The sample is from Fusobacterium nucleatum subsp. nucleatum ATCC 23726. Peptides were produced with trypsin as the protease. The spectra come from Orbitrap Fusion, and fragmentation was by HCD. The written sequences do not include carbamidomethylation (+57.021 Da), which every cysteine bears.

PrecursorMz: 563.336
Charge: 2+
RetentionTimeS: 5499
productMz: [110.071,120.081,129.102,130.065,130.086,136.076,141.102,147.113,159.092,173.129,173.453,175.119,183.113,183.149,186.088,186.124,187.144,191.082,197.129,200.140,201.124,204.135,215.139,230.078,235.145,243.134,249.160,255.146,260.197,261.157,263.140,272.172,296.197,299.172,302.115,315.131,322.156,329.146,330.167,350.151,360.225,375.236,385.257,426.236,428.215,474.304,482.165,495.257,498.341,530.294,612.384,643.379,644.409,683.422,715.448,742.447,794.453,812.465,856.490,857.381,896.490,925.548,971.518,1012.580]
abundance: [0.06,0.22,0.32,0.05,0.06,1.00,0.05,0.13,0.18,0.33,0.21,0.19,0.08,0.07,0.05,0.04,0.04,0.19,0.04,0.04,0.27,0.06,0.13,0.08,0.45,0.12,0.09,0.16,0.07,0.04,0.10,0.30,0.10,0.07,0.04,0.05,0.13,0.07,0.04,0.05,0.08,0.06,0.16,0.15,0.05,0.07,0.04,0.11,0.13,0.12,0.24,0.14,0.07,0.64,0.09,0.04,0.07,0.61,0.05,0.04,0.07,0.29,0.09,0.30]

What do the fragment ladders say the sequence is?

Precursor m/z = 563.336, charge = 2+, neutral mass = 1124.657 Da.

y ions: C-terminus first, starting mass water plus a proton (19.018):
y1 175.119: +156.101 = R
y2 272.172: +97.053 = P
y3 385.257: +113.085 = L/I
y4 498.341: +113.084 = L/I
y5 612.384: +114.043 = N
y6 683.422: +71.038 = A
y7 812.465: +129.043 = E
y8 925.548: +113.083 = L/I
y9 1012.580: +87.032 = S
Step from the final y ion to the whole peptide (MH+): 113.08 = L/I

With a calculated mass of 1124.655 Da, LSLEANLLPR is the matched peptide. The masses do not tell L from I, so that choice is not read from the ladders.

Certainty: confident, 99%
Matched peaks:
y1	175.119
y2	272.172
y3	385.257
y4	498.341
y5	612.384
y6	683.422
y7	812.465
y8	925.548
y9	1012.580
b2	201.124
y2-NH3	255.146
y7-H2O	794.453
b2-H2O	183.113
b3-H2O	296.197
a2	173.129
int. AN	186.088
int. LE-CO	215.139
int. LE	243.134
int. ANL	299.172
int. EAN	315.131
int. SLE	330.167
int. LEAN	428.215